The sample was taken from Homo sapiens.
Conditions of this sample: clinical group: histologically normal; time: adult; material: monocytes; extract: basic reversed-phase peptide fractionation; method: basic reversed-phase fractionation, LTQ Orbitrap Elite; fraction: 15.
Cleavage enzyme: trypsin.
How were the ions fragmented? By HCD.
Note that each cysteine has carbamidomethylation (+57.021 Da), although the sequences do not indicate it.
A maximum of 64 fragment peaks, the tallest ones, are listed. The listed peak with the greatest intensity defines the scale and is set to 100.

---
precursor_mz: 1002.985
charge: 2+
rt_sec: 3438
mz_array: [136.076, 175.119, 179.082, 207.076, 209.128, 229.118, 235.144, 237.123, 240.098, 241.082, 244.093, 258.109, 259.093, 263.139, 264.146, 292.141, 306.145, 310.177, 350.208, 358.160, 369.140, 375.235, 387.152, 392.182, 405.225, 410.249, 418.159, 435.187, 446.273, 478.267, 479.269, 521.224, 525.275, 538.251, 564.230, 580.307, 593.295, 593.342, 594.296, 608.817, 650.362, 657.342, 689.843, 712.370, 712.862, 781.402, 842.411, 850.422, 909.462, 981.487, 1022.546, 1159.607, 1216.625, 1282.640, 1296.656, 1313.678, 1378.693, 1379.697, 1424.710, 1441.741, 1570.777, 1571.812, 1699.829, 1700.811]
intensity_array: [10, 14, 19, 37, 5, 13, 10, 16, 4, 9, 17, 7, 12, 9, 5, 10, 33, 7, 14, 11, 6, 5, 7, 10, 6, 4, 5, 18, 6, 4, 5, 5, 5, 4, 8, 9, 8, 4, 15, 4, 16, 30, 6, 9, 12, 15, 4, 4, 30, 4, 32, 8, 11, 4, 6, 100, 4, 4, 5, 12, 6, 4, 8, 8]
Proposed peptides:
- (+43.01)-YVEEQPGHLQMGFASIR: 99%
Mods: carbamylation on the N-terminus | Theoretical neutral mass: 2003.9523 Da | Explained intensity: 75% | Cleavages seen: 15 of 16 | Neutral mass: 2003.955 Da | Residues the ladder does not order: S15-I16
Fragment ions: imm(Y) at 136.076 | y1 at 175.119 | a1 at 179.082 | b1 at 207.076 | internal VE at 229.118 | internal EQ-H2O at 240.098 | internal EE-H2O at 241.082 | internal EQ at 258.109 | internal EE at 259.093 | internal PGH at 292.141 | b2 at 306.145 | internal VEE at 358.160 | internal EEQ-H2O at 369.140 | y3 at 375.235 | internal EEQ at 387.152 | internal PGHL at 405.225 | b3 at 435.187 | y4 at 446.273 | b4 at 564.230 | y10 2+ at 580.307 | y5 at 593.342 | y11 2+ at 608.817 | y6 at 650.362 | y12 2+ at 657.342 | y13-H2O 2+ at 712.370 | y13-NH3 2+ at 712.862 | y7 at 781.402 | y15 2+ at 850.422 | y8 at 909.462 | y9 at 1022.546 | y10 at 1159.607 | y11 at 1216.625 | y12-NH3 at 1296.656 | y12 at 1313.678 | y13-NH3 at 1424.710 | y13 at 1441.741 | y14 at 1570.777 | y15 at 1699.829